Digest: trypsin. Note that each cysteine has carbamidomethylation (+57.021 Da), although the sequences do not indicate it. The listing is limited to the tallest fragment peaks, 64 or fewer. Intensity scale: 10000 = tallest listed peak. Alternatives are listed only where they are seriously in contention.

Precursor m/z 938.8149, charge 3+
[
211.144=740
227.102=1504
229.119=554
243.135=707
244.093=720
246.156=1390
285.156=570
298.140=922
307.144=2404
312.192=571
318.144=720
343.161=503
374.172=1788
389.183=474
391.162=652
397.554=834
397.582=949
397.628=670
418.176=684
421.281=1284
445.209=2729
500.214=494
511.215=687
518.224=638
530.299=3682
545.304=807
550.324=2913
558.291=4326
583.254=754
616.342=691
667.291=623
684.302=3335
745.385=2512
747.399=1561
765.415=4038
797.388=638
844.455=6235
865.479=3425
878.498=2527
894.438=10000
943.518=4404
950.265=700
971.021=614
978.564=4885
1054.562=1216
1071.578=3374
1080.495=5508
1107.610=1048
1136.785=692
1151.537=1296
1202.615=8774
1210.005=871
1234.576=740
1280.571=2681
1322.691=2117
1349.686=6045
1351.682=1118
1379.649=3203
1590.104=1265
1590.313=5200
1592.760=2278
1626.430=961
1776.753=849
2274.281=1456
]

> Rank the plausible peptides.
APEFIPPLIESQIVEAGEPITFECK
Reliability: firm, 99%
Next best: none

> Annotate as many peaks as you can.
mz,ion
894.438,y(7)
1080.495,y(9)
978.564,b(9)
558.291,b(5)
530.299,a(5)
865.479,b(8)
684.302,y(5)
1379.649,y(12)
550.324,internal PPLIE
445.209,b(4)
1280.571,y(11)
307.144,y(2)
1322.691,b(12)
374.172,internal PEF
1151.537,y(10)
421.281,internal IPPL
1107.610,b(10)
298.140,b(3)
583.254,y(4)
418.176,y(3)-H2O
797.388,y(6)
312.192,internal PIT

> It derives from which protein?
Nesprin-1 (A0A5K4FED1), residues 3492 to 3516 (shared; other genes: 2).

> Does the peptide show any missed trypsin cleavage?
None were missed.

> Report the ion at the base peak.
The ion observed at m/z 894.438 is y(7). It represents the last 7 residues (PITFECK), charge 1+.

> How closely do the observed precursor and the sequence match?
Using the theoretical m/z of 938.8139, one obtains an error of +1.1 ppm.